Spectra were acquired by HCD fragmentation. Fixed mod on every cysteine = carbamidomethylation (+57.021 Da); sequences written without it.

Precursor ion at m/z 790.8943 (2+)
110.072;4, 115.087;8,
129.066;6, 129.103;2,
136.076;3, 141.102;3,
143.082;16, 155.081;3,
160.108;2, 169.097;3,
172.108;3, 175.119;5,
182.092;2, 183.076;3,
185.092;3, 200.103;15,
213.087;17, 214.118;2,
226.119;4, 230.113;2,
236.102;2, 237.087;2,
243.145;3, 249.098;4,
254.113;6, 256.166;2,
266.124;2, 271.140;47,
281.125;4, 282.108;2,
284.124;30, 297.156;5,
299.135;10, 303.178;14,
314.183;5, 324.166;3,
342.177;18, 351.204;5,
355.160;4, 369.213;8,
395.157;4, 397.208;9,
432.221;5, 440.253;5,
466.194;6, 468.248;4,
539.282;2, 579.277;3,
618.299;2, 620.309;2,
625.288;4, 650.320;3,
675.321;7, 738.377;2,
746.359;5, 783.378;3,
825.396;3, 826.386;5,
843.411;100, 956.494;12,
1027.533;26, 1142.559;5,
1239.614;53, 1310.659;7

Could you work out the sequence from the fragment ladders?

From precursor m/z 790.8943 and charge 2+, the neutral mass comes to 1579.774 Da.

y series, C-terminal residue first, counted from water plus a proton (19.018):
y1 175.119: +156.101 = R
y2 303.178: +128.059 = Q
y3 432.221: +129.043 = E
y4 618.299: +186.078 = W
y5 675.321: +57.022 = G
y6 746.359: +71.038 = A
y7 843.411: +97.052 = P
y8 956.494: +113.083 = L/I
y9 1027.533: +71.039 = A
y10 1142.559: +115.026 = D
y11 1239.614: +97.055 = P
y12 1310.659: +71.045 = A
Between the last y ion and the whole peptide (MH+): 270.12 = unidentified residues

b ions in order from the N-terminus, measured from a proton (1.007):
b2 143.082: +142.075 = a mass that would fit A + A
b3 271.140: +128.058 = Q
b4 342.177: +71.037 = A
b? 738.377: +396.200 = unidentified residues

These singly charged ions give only part of the sequence: <142.075>QAPDALPAGWEQR. Leu and Ile weigh the same, so both are written L.

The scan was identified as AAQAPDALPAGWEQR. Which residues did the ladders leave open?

- AA: calculated 142.074, observed 142.075
Whole peptide: calculated 1579.774 Da, measured 1579.774.

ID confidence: 0.99
What each peak is:
115.087	a2
129.066	int(AG)
141.102	int(AP-CO)
143.082	b2
169.097	int(AP)
172.108	int(AQ-CO)
175.119	y1
185.092	int(PD-CO)
200.103	int(AQ)
213.087	int(PD)
226.119	int(PAG)
243.145	a3
254.113	b3-NH3
271.140	b3
284.124	int(APD)
297.156	int(QAP)
303.178	y2
314.183	a4
324.166	b4-H2O
342.177	b4
355.160	int(APDA)
397.208	int(PDAL)
432.221	y3
618.299	y4
620.309	y11(2+)
675.321	y5
738.377	b8
746.359	y6
825.396	y7-H2O
826.386	y7-NH3
843.411	y7
956.494	y8
1027.533	y9
1142.559	y10
1239.614	y11
1310.659	y12